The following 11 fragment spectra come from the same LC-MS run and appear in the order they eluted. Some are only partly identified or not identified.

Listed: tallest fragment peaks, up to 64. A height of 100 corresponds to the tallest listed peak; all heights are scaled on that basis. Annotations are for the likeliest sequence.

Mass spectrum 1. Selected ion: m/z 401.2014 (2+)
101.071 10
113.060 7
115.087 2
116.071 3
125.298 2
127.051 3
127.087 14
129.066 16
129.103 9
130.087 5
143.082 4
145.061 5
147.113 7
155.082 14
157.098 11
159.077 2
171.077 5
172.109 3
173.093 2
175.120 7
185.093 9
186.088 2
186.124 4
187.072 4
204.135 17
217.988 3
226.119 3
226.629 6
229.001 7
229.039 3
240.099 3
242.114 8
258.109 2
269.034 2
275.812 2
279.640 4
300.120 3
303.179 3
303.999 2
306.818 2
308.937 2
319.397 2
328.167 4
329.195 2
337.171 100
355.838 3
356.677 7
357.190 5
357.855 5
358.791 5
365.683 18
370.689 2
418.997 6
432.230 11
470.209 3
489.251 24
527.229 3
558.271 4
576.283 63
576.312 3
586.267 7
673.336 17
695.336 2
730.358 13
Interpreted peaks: a2 101.071; internal-SG-18 127.051; internal-GP-28 127.087; b2 129.066; y1-18 129.103; y1-17 130.087; internal-SG 145.061; y1 147.113; internal-GP 155.082; internal-PS-28 157.098; internal-PS 185.093; y2-18 186.124; y2 204.135; b3 226.119; internal-GPS 242.114; y6-18^2+ 279.640; y7-18^2+ 328.167; y7^2+ 337.171; y8-18^2+ 356.677; y8^2+ 365.683; y4 432.230; internal-PSGPM 470.209; y5 489.251; internal-PSGPMG 527.229; y6-18 558.271; y6 576.283; y7 673.336; y8 730.358
Top candidate: AGPSGPMGK 0.99
Mods: none; Cleavages seen: 7 of 8; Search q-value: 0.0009; Order not shown by the fragments: P6-M7

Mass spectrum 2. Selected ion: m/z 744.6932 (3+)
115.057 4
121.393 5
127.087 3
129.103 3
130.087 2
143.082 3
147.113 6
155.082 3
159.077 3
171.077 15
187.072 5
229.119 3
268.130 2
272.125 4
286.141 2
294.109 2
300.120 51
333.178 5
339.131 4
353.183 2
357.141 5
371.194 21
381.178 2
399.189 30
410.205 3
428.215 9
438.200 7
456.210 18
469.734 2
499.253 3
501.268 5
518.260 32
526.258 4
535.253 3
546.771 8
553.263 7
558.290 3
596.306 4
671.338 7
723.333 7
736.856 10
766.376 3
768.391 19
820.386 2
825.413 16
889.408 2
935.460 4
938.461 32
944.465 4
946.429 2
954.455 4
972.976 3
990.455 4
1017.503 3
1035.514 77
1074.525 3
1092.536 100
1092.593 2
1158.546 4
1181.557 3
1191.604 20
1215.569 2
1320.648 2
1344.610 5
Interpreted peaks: internal-GP-28 127.087; y1-18 129.103; y1-17 130.087; internal-GP(+15.99)-28 143.082; y1 147.113; internal-GP 155.082; a2 159.077; internal-GP(+15.99) 171.077; b2 187.072; internal-EV 229.119; internal-GPP(+15.99) 268.130; internal-TGP(+15.99) 272.125; internal-GEV 286.141; internal-P(+15.99)GE 300.120; y3 333.178; internal-P(+15.99)GPP(+15.99) 381.178; internal-P(+15.99)GEV 399.189; internal-P(+15.99)GPP(+15.99)G 438.200; internal-P(+15.99)GEVG 456.210; y10^2+ 469.734; y5 501.268; y11^2+ 518.260; internal-PP(+15.99)GPP(+15.99)G 535.253; y12^2+ 546.771; internal-P(+15.99)GEVGP 553.263; y6 558.290; y13^2+ 596.306; y7 671.338; y16-18^2+ 736.856; y8 768.391; y9 825.413; y20-18^2+ 935.460; y10 938.461; y20^2+ 944.465; y21^2+ 972.976; y11-18 1017.503; y11 1035.514; y12-18 1074.525; y12 1092.536; y13 1191.604; y14 1320.648
Top candidate: GETGP(+15.99)AGRP(+15.99)GEVGPP(+15.99)GPP(+15.99)GPAGEK 0.75; or none of these 0.25

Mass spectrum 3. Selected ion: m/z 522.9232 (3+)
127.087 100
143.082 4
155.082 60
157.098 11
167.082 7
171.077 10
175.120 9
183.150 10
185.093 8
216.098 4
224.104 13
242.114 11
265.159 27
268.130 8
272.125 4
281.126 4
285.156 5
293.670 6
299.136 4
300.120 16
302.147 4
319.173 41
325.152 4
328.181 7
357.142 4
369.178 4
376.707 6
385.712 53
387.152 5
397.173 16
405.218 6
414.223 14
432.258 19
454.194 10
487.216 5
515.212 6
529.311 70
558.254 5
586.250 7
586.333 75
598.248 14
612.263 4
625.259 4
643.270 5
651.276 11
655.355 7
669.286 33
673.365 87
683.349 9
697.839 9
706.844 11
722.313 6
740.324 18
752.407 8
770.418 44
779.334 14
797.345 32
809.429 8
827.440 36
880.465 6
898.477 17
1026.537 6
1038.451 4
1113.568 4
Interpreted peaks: a2 127.087; internal-AA 143.082; b2 155.082; internal-PS-28 157.098; internal-PS-18 167.082; internal-P(+15.99)G 171.077; y1 175.120; internal-PS 185.093; internal-SGA 216.098; internal-GPS-18 224.104; internal-GPS 242.114; y5^2+ 265.159; b3 268.130; y6-17^2+ 285.156; y6^2+ 293.670; internal-GPSG 299.136; internal-P(+15.99)GE 300.120; y3-17 302.147; y3 319.173; b4 325.152; y7-18^2+ 328.181; y8-18^2+ 376.707; y8^2+ 385.712; internal-P(+15.99)GES 387.152; internal-PP(+15.99)GE 397.173; y9-18^2+ 405.218; y9^2+ 414.223; y4 432.258; b5 454.194; internal-P(+15.99)GESGA 515.212; y5 529.311; y6 586.333; b7 598.248; b8-18 651.276; y7-18 655.355; b8 669.286; y7 673.365; y16-18^2+ 697.839; y16^2+ 706.844; b9-18 722.313; b9 740.324; y8-18 752.407; y8 770.418; b10-18 779.334; b10 797.345; y9-18 809.429; y9 827.440; y10-18 880.465; y10 898.477; y12 1026.537; b13 1038.451; y13 1113.568
Top candidate: GPP(+15.99)GESGAAGPSGPIGSR 0.85; or none of these 0.15
Mods: oxidation on P3; Cleavages seen: 15 of 17; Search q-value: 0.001; Order not shown by the fragments: G1-P2, G16-S17

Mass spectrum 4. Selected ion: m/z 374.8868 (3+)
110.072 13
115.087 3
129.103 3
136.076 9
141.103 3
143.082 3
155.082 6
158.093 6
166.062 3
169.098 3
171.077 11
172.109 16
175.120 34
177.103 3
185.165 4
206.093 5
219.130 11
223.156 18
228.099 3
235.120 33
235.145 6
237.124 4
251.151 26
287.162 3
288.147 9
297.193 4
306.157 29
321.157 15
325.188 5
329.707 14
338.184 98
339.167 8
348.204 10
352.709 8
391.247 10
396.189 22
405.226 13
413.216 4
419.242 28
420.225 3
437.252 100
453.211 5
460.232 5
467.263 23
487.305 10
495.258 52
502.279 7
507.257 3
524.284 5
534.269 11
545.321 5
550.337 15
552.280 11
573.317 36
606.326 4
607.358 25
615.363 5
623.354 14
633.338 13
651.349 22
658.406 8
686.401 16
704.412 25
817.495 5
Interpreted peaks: immonium H 110.072; immonium Y 136.076; a2 141.103; internal-PG 155.082; y1-17 158.093; b2 169.098; y1 175.120; y3^2+ 219.130; internal-HI-28 223.156; internal-PH 235.120; internal-HI 251.151; b6^2+ 287.162; b3-18 288.147; b3 306.157; y2-17 321.157; y2 338.184; internal-PHI 348.204; y6^2+ 352.709; a4 391.247; internal-HIPG 405.226; b4 419.242; y3-17 420.225; y3 437.252; internal-PHIPG 502.279; a6 545.321; y4 550.337; b6 573.317; y5 607.358; internal-PHIPGL 615.363; a7 658.406; b7 686.401; y6 704.412; y7 817.495
Top candidate: APHIPGLVYR 0.99
Mods: none; Cleavages seen: 8 of 9; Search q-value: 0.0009; Order not shown by the fragments: A1-P2

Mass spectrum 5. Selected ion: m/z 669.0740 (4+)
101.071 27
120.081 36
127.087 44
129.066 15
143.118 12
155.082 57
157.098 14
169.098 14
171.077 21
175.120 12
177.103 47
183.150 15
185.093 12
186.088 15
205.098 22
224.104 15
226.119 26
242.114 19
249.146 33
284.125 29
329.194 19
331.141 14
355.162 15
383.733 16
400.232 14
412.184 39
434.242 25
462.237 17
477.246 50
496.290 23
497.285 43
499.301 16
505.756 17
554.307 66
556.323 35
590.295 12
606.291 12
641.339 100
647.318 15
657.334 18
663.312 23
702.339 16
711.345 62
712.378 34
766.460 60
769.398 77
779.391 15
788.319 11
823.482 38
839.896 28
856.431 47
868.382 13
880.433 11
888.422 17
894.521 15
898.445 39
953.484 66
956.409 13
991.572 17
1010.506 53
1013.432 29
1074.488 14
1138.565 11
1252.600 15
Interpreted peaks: immonium Q 101.071; immonium F 120.081; internal-GP-28 127.087; internal-GA 129.066; internal-GP 155.082; internal-SP-28 157.098; internal-PA 169.098; internal-P(+15.99)G 171.077; y1 175.120; a2 177.103; internal-SP 185.093; internal-QG 186.088; b2 205.098; internal-GSP-18 224.104; internal-GPA 226.119; internal-GSP 242.114; y5^2+ 249.146; internal-PGE 284.125; y3 329.194; b4-18 331.141; internal-PP(+15.99)GS 355.162; y4 400.232; internal-PGEQ 412.184; a5 434.242; b5 462.237; y11^2+ 477.246; y5 497.285; y12^2+ 505.756; y6 554.307; b6 590.295; y7 641.339; b7 647.318; y16-18^2+ 702.339; y16^2+ 711.345; y8 712.378; y9 769.398; y19^2+ 839.896; y10 856.431; b10-18 880.433; y20^2+ 888.422; b10 898.445; y11 953.484; y12 1010.506; y13 1138.565; b14 1252.600
Top candidate: GFSGLQGPPGPP(+15.99)GSPGEQGPSGASGPAGPR 0.70; or none of these 0.30

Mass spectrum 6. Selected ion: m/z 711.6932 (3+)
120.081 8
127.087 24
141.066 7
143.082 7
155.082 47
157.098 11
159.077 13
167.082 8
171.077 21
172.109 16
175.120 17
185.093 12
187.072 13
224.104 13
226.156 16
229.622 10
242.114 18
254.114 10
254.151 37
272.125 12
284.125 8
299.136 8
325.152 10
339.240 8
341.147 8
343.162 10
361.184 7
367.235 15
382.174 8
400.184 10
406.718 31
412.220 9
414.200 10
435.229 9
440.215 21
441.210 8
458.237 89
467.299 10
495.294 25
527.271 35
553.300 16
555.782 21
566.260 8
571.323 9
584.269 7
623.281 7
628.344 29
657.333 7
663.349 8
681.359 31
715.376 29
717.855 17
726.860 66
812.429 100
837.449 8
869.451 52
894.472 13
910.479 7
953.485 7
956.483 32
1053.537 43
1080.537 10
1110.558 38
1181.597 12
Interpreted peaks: internal-PG-28 127.087; internal-P(+15.99)G-28 143.082; internal-PG 155.082; internal-GV 157.098; a2 159.077; internal-P(+15.99)G 171.077; y1 175.120; internal-AP(+15.99) 185.093; b2 187.072; y4^2+ 229.622; internal-GAP(+15.99) 242.114; internal-P(+15.99)GT-18 254.114; internal-PGV 254.151; internal-P(+15.99)GT 272.125; b3 284.125; internal-GAP(+15.99)G 299.136; b4 341.147; internal-AP(+15.99)GT 343.162; y3 361.184; internal-PGVL 367.235; internal-P(+15.99)GTAG 400.184; y8^2+ 406.718; a5 412.220; y9^2+ 435.229; b5 440.215; y4-17 441.210; y4 458.237; internal-PGVLGA 495.294; y11^2+ 527.271; b6 553.300; y12^2+ 555.782; y5 571.323; y6 628.344; b8-18 663.349; b8 681.359; y7 715.376; y16-18^2+ 717.855; y16^2+ 726.860; y8 812.429; y9 869.451; y10 956.483; y11 1053.537; b13 1080.537; y12 1110.558; y13 1181.597
Top candidate: GEPGVLGAP(+15.99)GTAGPSGPSGLPGER 0.70; or none of these 0.30

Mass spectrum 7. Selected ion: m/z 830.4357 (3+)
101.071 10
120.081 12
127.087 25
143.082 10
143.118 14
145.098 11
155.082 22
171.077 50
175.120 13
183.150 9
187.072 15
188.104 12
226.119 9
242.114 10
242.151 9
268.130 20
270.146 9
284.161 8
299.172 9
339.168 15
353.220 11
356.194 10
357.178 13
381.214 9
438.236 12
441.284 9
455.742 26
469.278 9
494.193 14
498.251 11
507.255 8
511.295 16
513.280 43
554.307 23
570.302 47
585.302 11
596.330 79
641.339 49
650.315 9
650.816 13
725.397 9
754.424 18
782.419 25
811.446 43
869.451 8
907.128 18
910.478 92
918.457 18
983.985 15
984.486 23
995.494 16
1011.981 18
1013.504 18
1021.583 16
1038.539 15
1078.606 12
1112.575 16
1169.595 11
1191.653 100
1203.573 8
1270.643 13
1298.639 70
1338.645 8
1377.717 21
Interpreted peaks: internal-GP-28 127.087; internal-P(+15.99)G-28 143.082; internal-GP 155.082; internal-P(+15.99)G 171.077; y1 175.120; b2 187.072; internal-AGP 226.119; internal-P(+15.99)GA 242.114; internal-GIA 242.151; internal-P(+15.99)GP 268.130; internal-P(+15.99)GV 270.146; internal-GLP(+15.99) 284.161; internal-GIAG 299.172; internal-AGPP(+15.99) 339.168; internal-P(+15.99)GVS 357.178; internal-P(+15.99)GPL 381.214; internal-P(+15.99)GPLG 438.236; b11-18^2+ 498.251; b11^2+ 507.255; y11^2+ 511.295; b5 513.280; y6 570.302; b13^2+ 585.302; y13^2+ 596.330; y7 641.339; y8 754.424; b8 782.419; y9 811.446; b9 869.451; b11-18 995.494; b11 1013.504; y11 1021.583; y12 1078.606; b12 1112.575; b13 1169.595; y13 1191.653; a14 1270.643; b14 1298.639; y15 1377.717
Top candidate: GERGLP(+15.99)GVSGSVGEP(+15.99)GPLGIAGPP(+15.99)GAR 0.65; or none of these 0.35

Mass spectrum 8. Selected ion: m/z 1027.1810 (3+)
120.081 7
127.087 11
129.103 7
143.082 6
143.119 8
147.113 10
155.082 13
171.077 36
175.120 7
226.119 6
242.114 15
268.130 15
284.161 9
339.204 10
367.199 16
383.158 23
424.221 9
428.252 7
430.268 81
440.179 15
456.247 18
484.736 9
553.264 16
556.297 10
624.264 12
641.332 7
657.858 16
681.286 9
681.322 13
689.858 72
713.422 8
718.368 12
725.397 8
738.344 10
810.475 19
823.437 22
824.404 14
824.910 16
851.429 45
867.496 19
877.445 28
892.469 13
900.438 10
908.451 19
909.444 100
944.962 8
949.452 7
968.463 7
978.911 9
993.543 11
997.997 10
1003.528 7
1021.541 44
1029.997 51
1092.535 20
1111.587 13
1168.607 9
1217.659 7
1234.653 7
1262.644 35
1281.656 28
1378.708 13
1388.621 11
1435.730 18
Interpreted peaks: internal-GP-28 127.087; y1-18 129.103; internal-P(+15.99)G-28 143.082; a2 143.119; y1 147.113; internal-GP 155.082; internal-P(+15.99)G 171.077; internal-P(+15.99)GA 242.114; internal-P(+15.99)GP 268.130; b3 284.161; internal-P(+15.99)GPV 367.199; internal-P(+15.99)GPD 383.158; internal-P(+15.99)GPVG 424.221; y4 430.268; internal-P(+15.99)GPDG 440.179; internal-P(+15.99)GPVGE 553.264; y11^2+ 556.297; y13^2+ 641.332; y14-64^2+ 657.858; y14^2+ 689.858; y7 713.422; y15^2+ 718.368; y8 810.475; a9 823.437; y17^2+ 824.404; y17^2+ M+1 824.910; b9 851.429; y9 867.496; y19-64^2+ 877.445; y19-18^2+ 900.438; b10 908.451; y19^2+ 909.444; y20^2+ 944.962; a11 993.543; y22-64^2+ 997.997; b11-18 1003.528; b11 1021.541; y22^2+ 1029.997; y11 1111.587; y12 1168.607; y13-64 1217.659; a14 1234.653; b14 1262.644; y13 1281.656; y14 1378.708; y15 1435.730
Top candidate: GIP(+15.99)GPVGEQGLP(+15.99)GAP(+15.99)GPDGPP(+15.99)GPM(+15.99)GPP(+15.99)GLP(+15.99)GLK 0.45; or GIP(+15.99)GPVGEQGLP(+15.99)GAP(+15.99)GPDGPP(+15.99)GP(+15.99)MGPP(+15.99)GLP(+15.99)GLK 0.20; or none of these 0.35
The site of the modification is ambiguous.

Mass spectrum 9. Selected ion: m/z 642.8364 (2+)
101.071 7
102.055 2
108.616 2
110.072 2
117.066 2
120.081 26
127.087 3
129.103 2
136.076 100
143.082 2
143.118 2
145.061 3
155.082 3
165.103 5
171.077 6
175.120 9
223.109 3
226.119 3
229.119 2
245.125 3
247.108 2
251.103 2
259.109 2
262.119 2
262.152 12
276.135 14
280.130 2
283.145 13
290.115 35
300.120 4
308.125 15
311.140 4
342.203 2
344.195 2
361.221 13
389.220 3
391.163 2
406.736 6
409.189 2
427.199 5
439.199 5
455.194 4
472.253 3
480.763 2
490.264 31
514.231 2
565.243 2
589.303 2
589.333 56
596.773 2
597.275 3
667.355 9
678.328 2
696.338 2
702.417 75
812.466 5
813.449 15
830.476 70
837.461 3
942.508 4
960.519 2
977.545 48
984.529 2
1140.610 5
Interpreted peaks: immonium Q 101.071; immonium E 102.055; a2 117.066; immonium F 120.081; immonium Y 136.076; b2 145.061; y1 175.120; internal-SY-28 223.109; internal-VE 229.119; y2-17 245.125; internal-SY 251.103; y2 262.152; internal-FQ 276.135; a3 280.130; internal-YF-28 283.145; b3-18 290.115; b3 308.125; internal-YF 311.140; internal-LVE 342.203; y3-17 344.195; y3 361.221; internal-FQL 389.220; y7-18^2+ 406.736; a4 427.199; internal-YFQ 439.199; b4 455.194; y4-18 472.253; y8-17^2+ 480.763; y4 490.264; b5-18 565.243; y5 589.333; b6-18 678.328; b6 696.338; y6 702.417; y7-18 812.466; y7-17 813.449; y7 830.476; y8-17 960.519; y8 977.545; y9 1140.610
Top candidate: GSYFQLVEVSR 0.99
Mods: none; Cleavages seen: 9 of 10; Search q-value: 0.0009; Order not shown by the fragments: G1-S2

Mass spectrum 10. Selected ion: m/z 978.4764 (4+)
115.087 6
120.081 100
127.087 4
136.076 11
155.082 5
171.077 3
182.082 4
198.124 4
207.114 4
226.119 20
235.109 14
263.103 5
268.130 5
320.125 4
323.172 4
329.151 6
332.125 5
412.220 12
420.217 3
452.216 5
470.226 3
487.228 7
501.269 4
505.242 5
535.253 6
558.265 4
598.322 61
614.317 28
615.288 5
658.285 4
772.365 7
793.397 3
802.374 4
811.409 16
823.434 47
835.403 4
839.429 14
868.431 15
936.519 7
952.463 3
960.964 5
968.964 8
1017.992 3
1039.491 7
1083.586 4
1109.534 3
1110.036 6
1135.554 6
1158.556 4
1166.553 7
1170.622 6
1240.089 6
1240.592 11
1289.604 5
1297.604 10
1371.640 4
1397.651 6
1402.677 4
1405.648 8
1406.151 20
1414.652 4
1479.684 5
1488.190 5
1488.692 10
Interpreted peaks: immonium F 120.081; internal-GP-28 127.087; internal-GP 155.082; internal-P(+15.99)G 171.077; internal-PQ-28 198.124; internal-FS-28 207.114; internal-PQ 226.119; internal-FS 235.109; internal-FD 263.103; internal-GPP(+15.99) 268.130; internal-GFD 320.125; internal-PQP 323.172; y7^2+ 412.220; internal-PPQE 452.216; b5 487.228; y4 501.269; internal-PP(+15.99)GPP(+15.99)G 535.253; b6 558.265; y5 598.322; b7 615.288; b9-18 793.397; b9 811.409; y7 823.434; b19^2+ 835.403; b10 868.431; y8 936.519; b22^2+ 968.964; y9 1083.586; b25^2+ 1109.534; b25^2+ M+1 1110.036; b13 1135.554; b27^2+ 1166.553; y10 1170.622; b28^2+ 1240.089; b28^2+ M+1 1240.592; b29^2+ 1297.604; b16 1402.677; b31-18^2+ 1405.648; b31-17^2+ 1406.151; b31^2+ 1414.652; b32-17^2+ 1479.684; b32^2+ 1488.190; b32^2+ M+1 1488.692
Top candidate: GRTGDAGPVGPP(+15.99)GPP(+15.99)GPP(+15.99)GPP(+15.99)GPPSGGFDFSFLPQPPQEK 0.35; or none of these 0.65

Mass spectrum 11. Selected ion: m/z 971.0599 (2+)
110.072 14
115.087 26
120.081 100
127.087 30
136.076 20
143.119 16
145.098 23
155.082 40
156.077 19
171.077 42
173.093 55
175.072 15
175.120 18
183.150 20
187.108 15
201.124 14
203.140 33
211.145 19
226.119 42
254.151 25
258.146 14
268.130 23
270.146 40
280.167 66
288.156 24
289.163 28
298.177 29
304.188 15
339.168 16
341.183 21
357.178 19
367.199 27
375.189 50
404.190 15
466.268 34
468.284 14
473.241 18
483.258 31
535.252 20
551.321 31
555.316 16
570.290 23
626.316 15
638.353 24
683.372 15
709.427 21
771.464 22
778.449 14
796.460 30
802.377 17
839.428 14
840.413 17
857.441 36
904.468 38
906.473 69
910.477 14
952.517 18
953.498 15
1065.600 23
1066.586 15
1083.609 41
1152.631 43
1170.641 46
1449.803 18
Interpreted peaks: b2 175.072; y2 203.140; internal-SVA 258.146; b3-18 270.146; internal-LSP-18 280.167; b3 288.156; internal-LSP 298.177; y3 304.188; b4-18 357.178; b4 375.189; internal-PLSVA 468.284; internal-PTANV 483.258; b7-18 626.316; y8 771.464; b9-18 839.428; b9-17 840.413; b9 857.441; b10-18 952.517; b10-17 953.498; b11-18 1065.600; b11-17 1066.586; b11 1083.609; b12-18 1152.631; b12 1170.641; b15-18 1449.803
Top candidate: SSLSPTANVLLSPLSVATAL 0.90
Mods: none; Cleavages seen: 8 of 19; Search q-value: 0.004; Order not shown by the fragments: P5-V9, P13-A17, A19-L20

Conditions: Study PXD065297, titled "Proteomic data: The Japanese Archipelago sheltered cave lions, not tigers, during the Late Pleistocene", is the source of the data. Sample details: organism: Panthera leo; material: bone; setting: modern museum specimen; extract: ammonium bicarbonate extraction, trypsin digestion. The proteins had been digested by trypsin. Mass spectrometer: Orbitrap Exploris 480. Fragmentation method: HCD.